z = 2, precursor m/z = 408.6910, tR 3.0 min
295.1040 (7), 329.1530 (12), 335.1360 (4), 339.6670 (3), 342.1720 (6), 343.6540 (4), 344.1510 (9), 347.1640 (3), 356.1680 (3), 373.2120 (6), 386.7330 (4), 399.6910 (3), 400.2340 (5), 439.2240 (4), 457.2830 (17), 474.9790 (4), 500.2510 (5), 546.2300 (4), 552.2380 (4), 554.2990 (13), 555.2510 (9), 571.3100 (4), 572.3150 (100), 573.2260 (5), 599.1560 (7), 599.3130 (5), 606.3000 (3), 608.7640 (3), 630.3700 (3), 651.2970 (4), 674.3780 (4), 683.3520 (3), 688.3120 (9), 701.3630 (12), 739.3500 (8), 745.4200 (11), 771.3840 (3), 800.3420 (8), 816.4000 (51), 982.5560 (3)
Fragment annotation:
457.2830,y4
572.3150,y5
701.3630,y6
573.2260,b5
554.2990,y5-H2O
683.3520,y6-H2O
342.1720,y6-H2O++
399.6910,precursor-H2O++
Hits: {"DEDGRPK": "high, 95%"}
Mods: none
Precursor mass error: -12.1 ppm
Share of listed intensity explained: 43%
Measured neutral mass: 815.367 Da
Peptide ends: one end was not made by the enzyme

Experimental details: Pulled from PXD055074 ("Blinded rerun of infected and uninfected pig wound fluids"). The material is from Sus scrofa domesticus. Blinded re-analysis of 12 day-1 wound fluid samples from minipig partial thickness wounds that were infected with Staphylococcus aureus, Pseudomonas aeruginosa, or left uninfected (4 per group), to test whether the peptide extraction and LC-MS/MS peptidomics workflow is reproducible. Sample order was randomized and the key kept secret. Experimental condition: material: wound fluid from dressing; time: 24 hours post infection (day 1); extract: endogenous peptides (30 kDa filtrate). Protease: trypsin. What were the spectra measured on? timsTOF HT.